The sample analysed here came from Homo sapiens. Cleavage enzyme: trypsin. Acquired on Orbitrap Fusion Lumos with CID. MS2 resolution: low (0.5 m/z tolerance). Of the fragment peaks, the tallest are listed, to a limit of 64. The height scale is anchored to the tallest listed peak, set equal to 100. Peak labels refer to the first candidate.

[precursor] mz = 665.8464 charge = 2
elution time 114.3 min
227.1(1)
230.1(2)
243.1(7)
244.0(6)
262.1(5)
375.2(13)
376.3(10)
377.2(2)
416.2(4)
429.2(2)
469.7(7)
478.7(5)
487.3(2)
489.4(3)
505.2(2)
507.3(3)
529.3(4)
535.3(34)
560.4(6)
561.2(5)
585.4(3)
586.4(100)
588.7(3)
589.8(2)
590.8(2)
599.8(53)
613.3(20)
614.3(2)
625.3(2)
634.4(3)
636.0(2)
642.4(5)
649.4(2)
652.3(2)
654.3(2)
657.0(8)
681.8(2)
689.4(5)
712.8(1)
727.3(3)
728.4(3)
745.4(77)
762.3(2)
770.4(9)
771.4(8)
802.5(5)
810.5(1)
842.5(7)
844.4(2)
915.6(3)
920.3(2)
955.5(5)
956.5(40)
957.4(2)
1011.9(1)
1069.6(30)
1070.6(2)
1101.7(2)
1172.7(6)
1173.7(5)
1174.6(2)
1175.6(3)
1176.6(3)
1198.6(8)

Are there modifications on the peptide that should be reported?
Yes, list a TMT 6/10/11-plex tag on the N-terminus.

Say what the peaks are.
586.4  b3+
745.4  y6+
956.5  b6+
1069.6  b7+
375.2  y3+
770.4  b5+
1198.6  b8+
657.0  p-H2O++
955.5  y8-H2O+
262.1  y2+
727.3  y6-H2O+
487.3  b2+
1070.6  b7+ isotope
957.4  b6+ isotope

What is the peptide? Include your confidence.
- [+229.1629]-QEVPSWLEN (almost certain, 99%)

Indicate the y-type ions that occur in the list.
y2, y3 and y6.

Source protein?
ATP-dependent RNA helicase DDX3X (DDX3X, O00571), residues 565 to 573; number of other genes with the same peptide: 1.

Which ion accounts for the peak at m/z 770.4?
Identity of m/z 770.4: b5+ - the first 5 residues (QEVPS), charge 1+.